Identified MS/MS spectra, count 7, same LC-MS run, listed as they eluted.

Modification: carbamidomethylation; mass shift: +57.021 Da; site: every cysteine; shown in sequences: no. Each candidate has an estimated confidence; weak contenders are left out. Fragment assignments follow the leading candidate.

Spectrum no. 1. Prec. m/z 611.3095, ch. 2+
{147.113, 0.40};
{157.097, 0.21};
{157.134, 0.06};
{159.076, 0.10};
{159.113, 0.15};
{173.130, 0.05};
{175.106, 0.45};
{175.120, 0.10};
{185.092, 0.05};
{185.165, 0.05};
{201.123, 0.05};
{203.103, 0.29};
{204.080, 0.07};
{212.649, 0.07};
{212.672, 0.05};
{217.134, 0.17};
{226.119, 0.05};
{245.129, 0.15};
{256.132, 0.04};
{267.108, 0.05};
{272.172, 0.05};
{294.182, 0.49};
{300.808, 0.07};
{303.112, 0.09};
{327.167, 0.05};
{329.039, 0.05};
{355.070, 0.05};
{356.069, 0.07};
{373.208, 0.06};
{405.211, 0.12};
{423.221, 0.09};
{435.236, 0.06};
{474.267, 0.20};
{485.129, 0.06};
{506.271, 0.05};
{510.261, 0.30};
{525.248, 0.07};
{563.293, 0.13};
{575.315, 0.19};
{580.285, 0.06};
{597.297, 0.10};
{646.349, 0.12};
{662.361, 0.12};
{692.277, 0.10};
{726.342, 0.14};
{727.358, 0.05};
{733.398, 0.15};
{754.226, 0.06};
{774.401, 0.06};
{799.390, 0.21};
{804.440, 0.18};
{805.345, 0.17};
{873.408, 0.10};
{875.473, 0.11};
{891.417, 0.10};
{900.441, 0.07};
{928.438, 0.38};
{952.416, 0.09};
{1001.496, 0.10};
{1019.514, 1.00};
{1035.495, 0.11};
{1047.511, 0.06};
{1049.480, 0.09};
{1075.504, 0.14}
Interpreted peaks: 175.12 (y1+ +R); 435.24 (y3+ +PY); 506.27 (y4+ +A); 563.29 (y5+ +G); 662.36 (y6+ +V); 733.40 (y7+ +A); 804.44 (y8+ +A); 875.47 (y9+ +A); 1035.50 (y10+ +C); 159.11 (a2+)
Best match: SVCAAAVGAPYR, probability 90%
Bond coverage: 9 of 11
Measured neutral mass: 1220.604 Da

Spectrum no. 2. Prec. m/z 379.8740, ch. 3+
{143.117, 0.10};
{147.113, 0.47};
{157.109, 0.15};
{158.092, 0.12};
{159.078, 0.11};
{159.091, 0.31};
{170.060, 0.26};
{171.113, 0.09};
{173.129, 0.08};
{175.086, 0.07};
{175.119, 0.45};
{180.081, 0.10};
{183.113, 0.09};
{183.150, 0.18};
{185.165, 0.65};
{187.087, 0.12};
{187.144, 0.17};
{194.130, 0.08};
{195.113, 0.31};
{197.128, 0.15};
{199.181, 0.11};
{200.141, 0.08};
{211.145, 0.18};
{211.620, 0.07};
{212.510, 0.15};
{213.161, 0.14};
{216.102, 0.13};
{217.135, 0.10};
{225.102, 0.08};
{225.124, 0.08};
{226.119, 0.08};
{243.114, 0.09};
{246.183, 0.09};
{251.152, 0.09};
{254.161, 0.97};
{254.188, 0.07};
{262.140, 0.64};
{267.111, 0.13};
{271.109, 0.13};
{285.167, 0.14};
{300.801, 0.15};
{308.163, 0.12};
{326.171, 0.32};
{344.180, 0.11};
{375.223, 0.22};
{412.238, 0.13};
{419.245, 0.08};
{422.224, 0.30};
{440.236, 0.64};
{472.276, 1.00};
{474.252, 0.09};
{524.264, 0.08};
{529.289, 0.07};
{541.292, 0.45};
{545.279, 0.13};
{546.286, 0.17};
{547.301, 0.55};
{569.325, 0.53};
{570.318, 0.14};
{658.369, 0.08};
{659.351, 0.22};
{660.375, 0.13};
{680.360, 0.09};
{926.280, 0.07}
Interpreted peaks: 147.11 (y1+ +K); 262.14 (y2+ +D); 375.22 (y3+ +L); 472.28 (y4+ +P); 569.33 (y5+ +P); 285.17 (y5++); 254.16 (b2+ +RP); 440.24 (b3+ +W); 680.36 (y6-H2O+); 422.22 (b3-H2O+); 211.62 (b3-H2O++); 183.15 (int PL-CO); 195.11 (int PP); 211.15 (int PL); 326.17 (int PLD); 159.09 (Imm-W)
Best match: RPWEPPLDK, probability 99%
Bond coverage: 7 of 8
Measured neutral mass: 1136.600 Da

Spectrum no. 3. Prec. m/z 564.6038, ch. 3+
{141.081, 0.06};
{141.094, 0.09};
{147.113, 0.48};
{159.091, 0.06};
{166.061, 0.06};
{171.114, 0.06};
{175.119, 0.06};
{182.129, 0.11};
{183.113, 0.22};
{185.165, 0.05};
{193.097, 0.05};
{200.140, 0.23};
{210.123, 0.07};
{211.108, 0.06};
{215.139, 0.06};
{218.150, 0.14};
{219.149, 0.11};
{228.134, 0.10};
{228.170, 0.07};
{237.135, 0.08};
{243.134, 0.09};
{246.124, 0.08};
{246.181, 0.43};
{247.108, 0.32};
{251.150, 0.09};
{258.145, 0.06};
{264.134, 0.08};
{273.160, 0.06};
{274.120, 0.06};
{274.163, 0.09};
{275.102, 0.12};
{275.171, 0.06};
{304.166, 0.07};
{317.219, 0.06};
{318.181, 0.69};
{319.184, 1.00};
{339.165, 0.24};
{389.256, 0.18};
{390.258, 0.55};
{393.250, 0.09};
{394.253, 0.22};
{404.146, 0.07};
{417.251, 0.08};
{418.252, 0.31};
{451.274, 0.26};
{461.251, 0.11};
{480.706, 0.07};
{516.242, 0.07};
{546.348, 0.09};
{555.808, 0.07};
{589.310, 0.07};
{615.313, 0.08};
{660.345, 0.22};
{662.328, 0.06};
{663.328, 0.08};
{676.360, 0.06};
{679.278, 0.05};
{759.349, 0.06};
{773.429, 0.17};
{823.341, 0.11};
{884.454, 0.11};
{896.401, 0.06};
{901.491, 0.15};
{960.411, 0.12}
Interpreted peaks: 147.11 (y1+ +K); 218.15 (y2+ +A); 317.22 (y3+ +V); 823.34 (y7+); 960.41 (y8+ +H); 480.71 (y8++); 200.14 (y2-H2O+); 759.35 (y7-CH4SO+); 274.12 (b2-H2O+); 275.10 (b2-NH3+); 404.15 (b3-NH3+); 516.24 (b4-H2O+); 615.31 (b5-H2O+); 264.13 (a2+)
Best match: QYELVVHEDM(+15.99)DVAK, probability 90%
Bond coverage: 5 of 13
Measured neutral mass: 1690.790 Da

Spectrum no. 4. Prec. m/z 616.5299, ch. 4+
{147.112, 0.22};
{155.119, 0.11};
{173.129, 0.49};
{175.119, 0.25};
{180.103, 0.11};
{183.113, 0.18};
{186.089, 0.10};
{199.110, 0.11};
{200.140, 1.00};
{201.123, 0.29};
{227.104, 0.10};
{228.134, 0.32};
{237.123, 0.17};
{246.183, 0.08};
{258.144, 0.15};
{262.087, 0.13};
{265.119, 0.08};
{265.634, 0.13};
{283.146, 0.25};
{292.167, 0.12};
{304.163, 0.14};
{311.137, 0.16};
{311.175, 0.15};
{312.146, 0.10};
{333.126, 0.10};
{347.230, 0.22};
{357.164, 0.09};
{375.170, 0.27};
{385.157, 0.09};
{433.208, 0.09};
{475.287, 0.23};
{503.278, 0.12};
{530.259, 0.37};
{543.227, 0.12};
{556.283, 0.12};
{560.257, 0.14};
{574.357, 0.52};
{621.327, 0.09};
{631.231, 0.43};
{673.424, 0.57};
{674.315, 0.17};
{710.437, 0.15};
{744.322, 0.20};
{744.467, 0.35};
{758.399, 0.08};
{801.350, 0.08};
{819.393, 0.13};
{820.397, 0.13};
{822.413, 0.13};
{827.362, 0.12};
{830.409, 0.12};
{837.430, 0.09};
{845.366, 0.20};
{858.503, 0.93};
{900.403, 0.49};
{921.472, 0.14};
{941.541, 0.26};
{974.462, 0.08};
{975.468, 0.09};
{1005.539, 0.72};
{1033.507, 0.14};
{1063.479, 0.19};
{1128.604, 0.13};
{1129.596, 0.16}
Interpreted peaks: 175.12 (y1+ +R); 304.16 (y2+ +E); 433.21 (y3+ +E); 530.26 (y4+ +P); 265.63 (y4++); 674.32 (y6+ +GS); 900.40 (y8+ +PE); 1063.48 (y9+ +Y); 974.46 (y16++); 631.23 (b5+); 744.32 (b6+ +I); 845.37 (b7+ +T); 801.35 (y13-NH3++); 827.36 (b7-H2O+); 556.28 (int YTYK)
Best match: DDREDITYTYKYPEGSPEER, probability 99%
Bond coverage: 11 of 19
Measured neutral mass: 2462.090 Da
Apparently also in the isolation window: NLM(+15.99)NAVVQTVK, 2+, precursor 616.84. Ions: 147.11 (y1+); 228.13 (b2+); 246.18 (y2+); 347.23 (y3+); 375.17 (b3+); 475.29 (y4+); 560.26 (b5+); 574.36 (y5+); 673.42 (y6+); 744.47 (y7+); 1005.54 (y9+)

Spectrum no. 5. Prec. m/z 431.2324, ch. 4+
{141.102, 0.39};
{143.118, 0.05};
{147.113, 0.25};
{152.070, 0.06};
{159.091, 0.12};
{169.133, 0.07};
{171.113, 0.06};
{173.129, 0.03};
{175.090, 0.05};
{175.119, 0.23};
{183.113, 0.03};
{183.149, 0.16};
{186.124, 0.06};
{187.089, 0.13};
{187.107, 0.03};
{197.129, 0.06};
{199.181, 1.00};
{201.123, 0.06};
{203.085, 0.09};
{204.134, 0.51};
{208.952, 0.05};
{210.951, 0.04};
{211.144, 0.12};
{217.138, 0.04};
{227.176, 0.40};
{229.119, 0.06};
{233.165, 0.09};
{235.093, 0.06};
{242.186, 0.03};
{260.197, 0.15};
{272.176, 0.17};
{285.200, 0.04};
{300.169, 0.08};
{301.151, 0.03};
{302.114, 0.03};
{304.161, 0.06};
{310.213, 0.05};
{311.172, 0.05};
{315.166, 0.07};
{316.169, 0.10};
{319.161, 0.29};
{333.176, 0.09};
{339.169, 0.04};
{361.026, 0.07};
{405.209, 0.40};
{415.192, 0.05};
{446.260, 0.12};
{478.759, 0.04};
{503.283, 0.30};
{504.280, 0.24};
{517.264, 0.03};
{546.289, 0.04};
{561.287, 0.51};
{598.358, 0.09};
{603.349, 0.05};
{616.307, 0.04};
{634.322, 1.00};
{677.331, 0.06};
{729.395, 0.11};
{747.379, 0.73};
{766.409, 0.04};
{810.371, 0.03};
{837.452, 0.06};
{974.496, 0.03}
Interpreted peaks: 175.12 (y1+ +R); 304.16 (y2+ +E); 405.21 (y3+ +T); 504.28 (y4+ +V); 603.35 (y5+ +V); 766.41 (y6+ +Y); 837.45 (y7+ +A); 974.50 (y8+ +H); 197.13 (b2+ +VP); 310.21 (b3+ +L); 478.76 (b9++); 169.13 (a2+)
Best match: VPLVAMHHAYVVTER, probability 90%
Bond coverage: 10 of 14
Measured neutral mass: 1720.900 Da

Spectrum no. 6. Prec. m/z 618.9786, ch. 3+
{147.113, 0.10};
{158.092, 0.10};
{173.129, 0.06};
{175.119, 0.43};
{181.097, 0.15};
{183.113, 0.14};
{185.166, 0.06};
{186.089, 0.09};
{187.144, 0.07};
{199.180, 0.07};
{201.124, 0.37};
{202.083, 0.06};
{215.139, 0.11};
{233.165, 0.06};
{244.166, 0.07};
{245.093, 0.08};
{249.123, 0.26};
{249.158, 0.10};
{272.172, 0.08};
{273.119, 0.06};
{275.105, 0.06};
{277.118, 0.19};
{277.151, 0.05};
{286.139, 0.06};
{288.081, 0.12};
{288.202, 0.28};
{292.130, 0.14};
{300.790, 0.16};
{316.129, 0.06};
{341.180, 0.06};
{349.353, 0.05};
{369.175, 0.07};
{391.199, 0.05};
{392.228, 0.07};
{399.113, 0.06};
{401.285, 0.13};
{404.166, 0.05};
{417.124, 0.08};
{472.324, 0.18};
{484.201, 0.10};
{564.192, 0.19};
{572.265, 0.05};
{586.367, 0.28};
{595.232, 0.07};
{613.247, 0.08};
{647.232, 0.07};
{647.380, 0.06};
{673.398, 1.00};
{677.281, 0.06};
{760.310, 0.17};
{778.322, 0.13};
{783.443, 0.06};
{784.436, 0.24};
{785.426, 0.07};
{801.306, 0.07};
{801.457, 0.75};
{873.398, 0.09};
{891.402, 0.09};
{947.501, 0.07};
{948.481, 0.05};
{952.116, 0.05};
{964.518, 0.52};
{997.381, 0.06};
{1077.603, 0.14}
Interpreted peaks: 175.12 (y1+ +R); 288.20 (y2+ +L); 401.29 (y3+ +I); 472.32 (y4+ +A); 586.37 (y5+ +N); 673.40 (y6+ +S); 801.46 (y7+ +Q); 964.52 (y8+ +Y); 1077.60 (y9+ +L); 277.12 (b2+ +FE); 564.19 (b5+ +DGD); 677.28 (b6+ +L); 778.32 (b7+ +T); 891.40 (b8+ +L); 158.09 (y1-NH3+); 783.44 (y7-H2O+); 784.44 (y7-NH3+); 392.23 (y7-H2O++); 947.50 (y8-NH3+); 760.31 (b7-H2O+); 873.40 (b8-H2O+); 249.12 (a2+); 187.14 (int LT-CO); 202.08 (int SN); 215.14 (int LT); 273.12 (int SNA); 286.14 (int GDL); 288.08 (int DGD); 292.13 (int YQ); 417.12 (int EDGD)
Best match: FEDGDLTLYQSNAILR, probability 99%
Bond coverage: 12 of 15
Measured neutral mass: 1853.914 Da

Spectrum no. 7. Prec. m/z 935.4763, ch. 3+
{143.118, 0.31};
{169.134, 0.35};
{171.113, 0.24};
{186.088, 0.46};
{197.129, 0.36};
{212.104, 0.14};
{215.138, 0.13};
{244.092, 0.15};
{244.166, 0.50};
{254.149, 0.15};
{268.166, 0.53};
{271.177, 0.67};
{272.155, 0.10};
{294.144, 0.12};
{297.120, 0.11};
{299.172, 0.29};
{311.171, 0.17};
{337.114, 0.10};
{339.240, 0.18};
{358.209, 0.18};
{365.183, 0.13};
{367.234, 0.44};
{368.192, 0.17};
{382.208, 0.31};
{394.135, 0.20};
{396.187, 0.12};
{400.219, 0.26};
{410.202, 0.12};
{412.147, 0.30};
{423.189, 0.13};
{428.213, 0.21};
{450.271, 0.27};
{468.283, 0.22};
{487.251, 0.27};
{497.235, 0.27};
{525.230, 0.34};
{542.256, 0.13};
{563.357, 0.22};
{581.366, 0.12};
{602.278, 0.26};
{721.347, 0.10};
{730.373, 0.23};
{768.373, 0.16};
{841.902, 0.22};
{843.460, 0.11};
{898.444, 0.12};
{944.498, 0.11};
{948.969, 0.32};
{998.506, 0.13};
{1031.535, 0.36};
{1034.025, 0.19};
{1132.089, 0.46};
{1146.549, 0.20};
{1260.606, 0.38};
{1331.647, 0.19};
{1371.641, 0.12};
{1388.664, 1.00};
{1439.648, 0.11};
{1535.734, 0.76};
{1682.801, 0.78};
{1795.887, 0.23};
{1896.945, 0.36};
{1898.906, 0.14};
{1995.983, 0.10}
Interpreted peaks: 244.17 (y2+ +PK); 358.21 (y3+ +N); 487.25 (y4+ +E); 602.28 (y5+ +D); 730.37 (y6+ +K); 843.46 (y7+ +L); 944.50 (y8+ +T); 1031.54 (y9+ +S); 1260.61 (y11+ +ND); 1331.65 (y12+ +A); 1388.66 (y13+ +G); 1535.73 (y14+ +F); 768.37 (y14++); 1682.80 (y15+ +F); 841.90 (y15++); 1795.89 (y16+ +I); 898.44 (y16++); 1896.95 (y17+ +T); 948.97 (y17++); 998.51 (y18++ +V); 1034.03 (y19++ +A); 1132.09 (y21++ +PV); 186.09 (b3+ +GAG); 299.17 (b4+ +L); 428.21 (b5+ +E); 542.26 (b6+ +N); 1371.64 (y13-NH3+); 410.20 (b5-H2O+); 525.23 (b6-NH3+); 721.35 (b8-NH3+); 271.18 (a4+); 400.22 (a5+); 143.12 (int GL-CO); 169.13 (int PV-CO); 171.11 (int GL); 197.13 (int PV); 212.10 (int NP); 215.14 (int TI); 244.09 (int EN); 268.17 (int PVA); 311.17 (int NPV); 367.23 (int PVAV); 382.21 (int NPVA); 468.28 (int PVAVT); 581.37 (int PVAVTI)
Best match: GAGLENPVAVTIFFGANDSTLKDENPK, probability 99%
Bond coverage: 21 of 26
Measured neutral mass: 2803.407 Da

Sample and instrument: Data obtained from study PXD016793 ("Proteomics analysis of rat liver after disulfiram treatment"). Source organism: Rattus norvegicus. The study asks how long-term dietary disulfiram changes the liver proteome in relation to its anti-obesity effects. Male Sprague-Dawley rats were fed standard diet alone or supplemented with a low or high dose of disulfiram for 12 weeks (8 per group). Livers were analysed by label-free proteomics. Sample conditions: strain: Sprague-Dawley; material: liver; treatment: none (standard diet alone); dose: 0 mg/kg body weight; medium: standard diet; time: 12 weeks. Protein cleavage by trypsin. Acquisition: HCD on Q Exactive.